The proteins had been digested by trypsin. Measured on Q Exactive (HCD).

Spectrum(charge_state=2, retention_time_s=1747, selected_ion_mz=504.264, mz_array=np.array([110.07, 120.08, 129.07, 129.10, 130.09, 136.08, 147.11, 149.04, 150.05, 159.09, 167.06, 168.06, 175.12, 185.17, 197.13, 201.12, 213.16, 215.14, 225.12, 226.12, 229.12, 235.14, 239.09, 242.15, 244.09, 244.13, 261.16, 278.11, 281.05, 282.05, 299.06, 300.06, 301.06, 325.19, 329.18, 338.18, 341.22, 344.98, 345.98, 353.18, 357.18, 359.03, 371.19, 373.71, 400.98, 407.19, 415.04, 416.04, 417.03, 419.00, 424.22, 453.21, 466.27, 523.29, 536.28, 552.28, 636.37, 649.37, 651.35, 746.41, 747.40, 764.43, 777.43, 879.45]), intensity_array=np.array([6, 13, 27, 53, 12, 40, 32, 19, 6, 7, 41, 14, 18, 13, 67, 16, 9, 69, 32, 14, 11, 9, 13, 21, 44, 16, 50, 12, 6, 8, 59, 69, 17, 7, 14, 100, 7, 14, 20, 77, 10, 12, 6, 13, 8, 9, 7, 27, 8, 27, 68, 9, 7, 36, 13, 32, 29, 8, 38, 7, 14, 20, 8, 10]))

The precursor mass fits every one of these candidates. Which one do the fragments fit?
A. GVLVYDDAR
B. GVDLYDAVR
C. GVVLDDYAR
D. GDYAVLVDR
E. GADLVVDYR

The peptide is GADLVVDYR (E). The number of matched b and y ions is 1 for A, 1 for B, 1 for C, 1 for D and 10 for E.

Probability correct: 0.99
Annotated peaks: 175.12 y_1 | 338.18 y_2 | 453.21 y_3 | 552.28 y_4 | 651.35 y_5 | 764.43 y_6 | 879.45 y_7 | 129.07 b_2 | 244.09 b_3 | 357.18 b_4 | 746.41 y_6-H2O | 747.40 y_6-NH3 | 373.71 y_6-H2O++ | 329.18 a_4 | 136.08 Y immonium